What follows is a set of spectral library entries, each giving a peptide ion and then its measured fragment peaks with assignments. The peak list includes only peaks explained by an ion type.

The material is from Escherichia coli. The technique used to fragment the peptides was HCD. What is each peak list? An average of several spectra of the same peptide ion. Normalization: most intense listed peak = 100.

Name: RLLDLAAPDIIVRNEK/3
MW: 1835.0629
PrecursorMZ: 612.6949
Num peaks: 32
129.103 18 y(1)-H2O
130.087 13 y(1)-NH3
147.113 17 y(1)
185.092 11 PD-CO internal
213.087 52 PD internal
284.124 8 APD internal
326.172 18 PDI internal
379.730 7 y(6)++
436.273 22 y(7)++
498.305 47 b(4)
533.803 6 y(9)-NH3++
542.313 67 y(9)++
546.301 14 y(4)
577.831 9 y(10)++
628.342 7 y(5)-NH3
645.369 44 y(5)
654.431 13 a(6)
682.426 87 b(6)
725.468 46 a(7)
741.430 7 y(6)-NH3
753.463 100 b(7)
758.454 53 y(6)
831.491 7 y(15)-H2O++
845.488 8 b(15)++
871.537 32 y(7)
965.543 49 b(9)
969.544 6 y(8)-NH3
986.565 34 y(8)
1066.597 6 y(9)-NH3
1078.628 10 b(10)
1083.618 60 y(9)
1154.654 6 y(10)
How sure: 0.99